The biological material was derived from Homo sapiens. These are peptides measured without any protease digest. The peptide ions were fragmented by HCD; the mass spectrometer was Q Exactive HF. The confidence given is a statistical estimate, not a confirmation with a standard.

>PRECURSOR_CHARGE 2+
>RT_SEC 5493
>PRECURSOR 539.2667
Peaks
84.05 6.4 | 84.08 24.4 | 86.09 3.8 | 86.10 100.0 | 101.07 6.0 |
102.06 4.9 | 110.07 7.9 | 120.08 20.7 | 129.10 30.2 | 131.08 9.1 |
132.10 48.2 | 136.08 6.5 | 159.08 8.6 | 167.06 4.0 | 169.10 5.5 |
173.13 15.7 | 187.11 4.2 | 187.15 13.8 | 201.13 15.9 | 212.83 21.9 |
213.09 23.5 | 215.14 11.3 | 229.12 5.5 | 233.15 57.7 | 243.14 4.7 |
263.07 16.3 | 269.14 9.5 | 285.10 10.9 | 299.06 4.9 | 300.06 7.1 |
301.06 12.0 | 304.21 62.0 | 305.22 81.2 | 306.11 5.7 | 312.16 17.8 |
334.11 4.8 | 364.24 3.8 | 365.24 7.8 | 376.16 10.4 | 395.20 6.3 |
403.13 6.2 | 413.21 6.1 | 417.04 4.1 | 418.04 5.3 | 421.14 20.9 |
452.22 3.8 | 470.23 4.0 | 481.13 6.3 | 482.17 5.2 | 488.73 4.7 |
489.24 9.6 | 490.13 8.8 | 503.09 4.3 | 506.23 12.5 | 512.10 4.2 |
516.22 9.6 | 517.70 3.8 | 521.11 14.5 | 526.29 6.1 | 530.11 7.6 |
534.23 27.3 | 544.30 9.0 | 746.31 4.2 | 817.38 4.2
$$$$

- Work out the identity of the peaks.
  y1 +L	132.10
y2 +T	233.15
y5 +PDV	544.30
b2 +SA	159.08
b3 +M[Oxidation]	306.11
b4 +D	421.14
b5 +L	534.23
b7 +PD	746.31
y2-H2O	215.14
y5-H2O	526.29
b4-H2O	403.13
b5-CH4SO	470.23
b5-H2O	516.22
a2	131.08
a5	506.23
internal-PDV	312.16
internal-AM[Oxidation]D	334.11
internal-M[Oxidation]DL	376.16
internal-PDVT	413.21
imm. L/I	86.10

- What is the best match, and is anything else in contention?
  1. SAM[Oxidation]DLPDVTL: confident

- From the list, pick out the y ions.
  y1, y2 and y5.